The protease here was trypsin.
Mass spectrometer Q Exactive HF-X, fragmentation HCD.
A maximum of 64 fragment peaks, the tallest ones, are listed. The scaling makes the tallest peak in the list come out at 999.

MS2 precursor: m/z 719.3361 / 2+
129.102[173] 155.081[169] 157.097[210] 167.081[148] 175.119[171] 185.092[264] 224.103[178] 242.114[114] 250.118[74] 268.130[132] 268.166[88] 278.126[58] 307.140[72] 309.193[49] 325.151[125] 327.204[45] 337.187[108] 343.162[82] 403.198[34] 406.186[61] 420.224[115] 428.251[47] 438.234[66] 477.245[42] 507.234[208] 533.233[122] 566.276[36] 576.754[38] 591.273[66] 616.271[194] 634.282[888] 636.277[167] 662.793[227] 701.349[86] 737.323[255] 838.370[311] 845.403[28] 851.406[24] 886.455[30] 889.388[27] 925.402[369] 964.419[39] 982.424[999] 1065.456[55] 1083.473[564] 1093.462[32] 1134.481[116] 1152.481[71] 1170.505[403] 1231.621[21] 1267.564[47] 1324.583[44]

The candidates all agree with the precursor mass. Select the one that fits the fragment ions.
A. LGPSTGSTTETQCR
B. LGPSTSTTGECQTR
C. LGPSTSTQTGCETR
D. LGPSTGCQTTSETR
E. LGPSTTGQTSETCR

Select A (LGPSTGSTTETQCR). A count of matched b and y ions gives 17 for A, 11 for B, 9 for C, 11 for D and 10 for E.

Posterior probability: 0.99
Annotation: 175.119 is y1, 278.126 is y2, 406.186 is y3, 507.234 is y4, 636.277 is y5, 737.323 is y6, 838.370 is y7, 925.402 is y8, 982.424 is y9, 1083.473 is y10, 1170.505 is y11, 1267.564 is y12, 634.282 is y12++, 1324.583 is y13, 662.793 is y13++, 268.166 is b3, 701.349 is b8, 964.419 is y9-H2O, 1065.456 is y10-H2O, 533.233 is y10-H2O++, 576.754 is y11-H2O++, 337.187 is b4-H2O, 438.234 is b5-H2O, 155.081 is internal GP, 157.097 is internal PS-CO, 167.081 is internal PS-H2O, 185.092 is internal PS, 224.103 is internal GPS-H2O, 242.114 is internal GPS, 343.162 is internal GPST